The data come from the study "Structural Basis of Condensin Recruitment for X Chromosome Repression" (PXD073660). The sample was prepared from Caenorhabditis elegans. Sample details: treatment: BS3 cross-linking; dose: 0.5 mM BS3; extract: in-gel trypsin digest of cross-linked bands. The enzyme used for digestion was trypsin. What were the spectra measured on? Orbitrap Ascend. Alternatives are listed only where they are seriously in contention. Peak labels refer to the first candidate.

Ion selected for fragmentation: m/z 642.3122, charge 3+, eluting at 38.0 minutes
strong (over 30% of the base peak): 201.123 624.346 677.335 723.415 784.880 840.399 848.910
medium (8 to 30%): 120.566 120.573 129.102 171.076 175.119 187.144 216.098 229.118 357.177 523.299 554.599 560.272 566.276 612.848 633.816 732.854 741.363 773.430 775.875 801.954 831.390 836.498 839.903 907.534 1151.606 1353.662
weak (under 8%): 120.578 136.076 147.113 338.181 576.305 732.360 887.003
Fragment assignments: 175.119 is y1, 338.181 is y2, 523.299 is y3, 624.346 is y4, 723.415 is y5, 836.498 is y6, 907.534 is y7, 1151.606 is y9, 576.305 is y9^2+, 633.816 is y10^2+, 1353.662 is y11, 677.335 is y11^2+, 741.363 is y12^2+, 784.880 is y13^2+, 848.910 is y14^2+, 566.276 is y14^3+, 229.118 is b2, 357.177 is b3, 732.360 is y12-H2O^2+, 732.854 is y12-NH3^2+, 775.875 is y13-H2O^2+, 839.903 is y14-H2O^2+, 840.399 is y14-NH3^2+, 201.123 is a2, 216.098 is internal QS, 136.076 is imm. Y
Possible sequences:
* DIQSQSDDEALVTK[Carbamidomethyl]YR	probable
Monoisotopic mass: 1923.9174 Da
Mass error: -1.4 ppm
Bond coverage: 13 of 15
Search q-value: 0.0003